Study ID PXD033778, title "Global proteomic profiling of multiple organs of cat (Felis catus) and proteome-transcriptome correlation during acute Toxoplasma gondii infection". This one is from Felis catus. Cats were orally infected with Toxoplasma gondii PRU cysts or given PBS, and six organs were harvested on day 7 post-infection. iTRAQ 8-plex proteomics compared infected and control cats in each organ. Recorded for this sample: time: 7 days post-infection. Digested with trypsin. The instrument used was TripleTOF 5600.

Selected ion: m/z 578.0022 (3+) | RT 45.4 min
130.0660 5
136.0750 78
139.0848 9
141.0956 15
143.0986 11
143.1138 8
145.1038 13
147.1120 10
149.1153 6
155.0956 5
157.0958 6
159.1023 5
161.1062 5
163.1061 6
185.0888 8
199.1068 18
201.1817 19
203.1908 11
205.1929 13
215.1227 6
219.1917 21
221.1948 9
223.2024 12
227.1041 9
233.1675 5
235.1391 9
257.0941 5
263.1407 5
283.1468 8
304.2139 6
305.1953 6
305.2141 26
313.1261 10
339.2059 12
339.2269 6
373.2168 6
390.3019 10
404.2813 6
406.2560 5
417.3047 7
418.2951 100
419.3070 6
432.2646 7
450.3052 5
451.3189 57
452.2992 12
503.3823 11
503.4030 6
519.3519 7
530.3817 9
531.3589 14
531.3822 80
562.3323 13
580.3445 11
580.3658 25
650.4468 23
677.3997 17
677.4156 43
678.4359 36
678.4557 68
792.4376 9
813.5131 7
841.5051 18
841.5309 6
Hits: {"(itraq8)-ILFYVDPEK(itraq8)": "confident"}
Formula: C69[13C]14H130N16[15N]2O21; Mass error: -12.7 ppm; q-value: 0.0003; From protein: Complement component C7 (C7, A0ABI7YWA4); Position in protein: 336-344; Organism: Felis catus
Ion assignments: 136.0750 is imm(Y), 199.1068 is int. PE-CO, 227.1041 is int. PE, 263.1407 is int. YV, 305.2141 is cleaved tag, 339.2059 is y3(2+), 390.3019 is a1, 418.2951 is b1, 451.3189 is y1, 503.3823 is a2, 531.3822 is b2, 580.3658 is y2, 650.4468 is a3, 677.4156 is y3, 678.4557 is b3, 792.4376 is y4, 813.5131 is a4, 841.5051 is b4